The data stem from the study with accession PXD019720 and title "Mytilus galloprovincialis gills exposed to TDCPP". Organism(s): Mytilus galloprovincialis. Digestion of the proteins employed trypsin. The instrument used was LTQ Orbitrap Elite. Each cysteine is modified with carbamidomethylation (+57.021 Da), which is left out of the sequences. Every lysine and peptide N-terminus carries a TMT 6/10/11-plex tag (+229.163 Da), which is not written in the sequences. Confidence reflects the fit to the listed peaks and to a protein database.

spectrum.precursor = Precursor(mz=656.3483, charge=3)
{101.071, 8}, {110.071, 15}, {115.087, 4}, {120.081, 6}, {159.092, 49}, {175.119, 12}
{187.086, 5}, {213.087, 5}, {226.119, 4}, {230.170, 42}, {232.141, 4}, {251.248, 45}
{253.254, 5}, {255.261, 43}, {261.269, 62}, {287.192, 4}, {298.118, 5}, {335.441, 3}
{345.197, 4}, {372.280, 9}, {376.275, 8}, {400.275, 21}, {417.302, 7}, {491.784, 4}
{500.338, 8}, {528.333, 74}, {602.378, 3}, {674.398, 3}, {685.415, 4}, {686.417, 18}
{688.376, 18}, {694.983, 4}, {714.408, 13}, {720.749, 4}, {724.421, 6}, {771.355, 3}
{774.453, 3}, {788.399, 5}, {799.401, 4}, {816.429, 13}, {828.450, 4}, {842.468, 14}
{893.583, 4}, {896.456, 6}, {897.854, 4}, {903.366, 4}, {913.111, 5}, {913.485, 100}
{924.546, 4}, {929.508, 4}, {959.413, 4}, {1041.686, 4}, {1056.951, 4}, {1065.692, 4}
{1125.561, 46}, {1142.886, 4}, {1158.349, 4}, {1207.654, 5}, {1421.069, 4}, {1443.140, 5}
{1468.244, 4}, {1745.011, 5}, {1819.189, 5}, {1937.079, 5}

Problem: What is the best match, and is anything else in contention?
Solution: GIQWQPDPQNQSIAR
Match confidence: firm, 99%
Competing matches: none

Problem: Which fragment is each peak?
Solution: {"imm. Q": 101.071, "imm. W": 159.092, "y1": 175.119, "internal-PD": 213.087, "internal-QP": 226.119, "intact tag": 230.170, "b1": 287.192, "a2": 372.280, "b2": 400.275, "a3": 500.338, "b3": 528.333, "a4": 686.417, "y6": 688.376, "b4": 714.408, "y7-17": 799.401, "y7": 816.429, "b5": 842.468, "y8-17": 896.456, "y8": 913.485, "y10": 1125.561}

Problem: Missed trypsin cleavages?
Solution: No, none.